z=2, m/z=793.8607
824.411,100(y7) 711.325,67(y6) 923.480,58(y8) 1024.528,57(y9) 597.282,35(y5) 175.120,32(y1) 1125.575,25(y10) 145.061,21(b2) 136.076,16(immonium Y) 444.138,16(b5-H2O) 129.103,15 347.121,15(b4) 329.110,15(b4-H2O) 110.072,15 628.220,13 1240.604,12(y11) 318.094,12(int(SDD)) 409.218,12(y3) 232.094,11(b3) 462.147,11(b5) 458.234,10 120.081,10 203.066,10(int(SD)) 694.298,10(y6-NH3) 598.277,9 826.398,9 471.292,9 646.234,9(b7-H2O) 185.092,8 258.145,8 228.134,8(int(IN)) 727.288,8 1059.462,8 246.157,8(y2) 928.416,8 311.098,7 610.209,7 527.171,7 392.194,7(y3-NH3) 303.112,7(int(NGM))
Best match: SGSDDTTVINGMYAR [firm]
Formula: C64H103N19O26S | Monoisotopic mass: 1585.7042 Da | Intensity explained: 79% | Species: Neurospora crassa | Neutral mass: 1585.707 Da

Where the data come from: organism=Neurospora crassa. Sample conditions: strain: FGSC 2489; genotype: wild type; medium: Vogel's salts, pre-grown on 2% sucrose; treatment: cellobiose; dose: 0.5%; time: 2 minute. Digestion was done with trypsin. The experiment used Q Exactive as its mass spectrometer.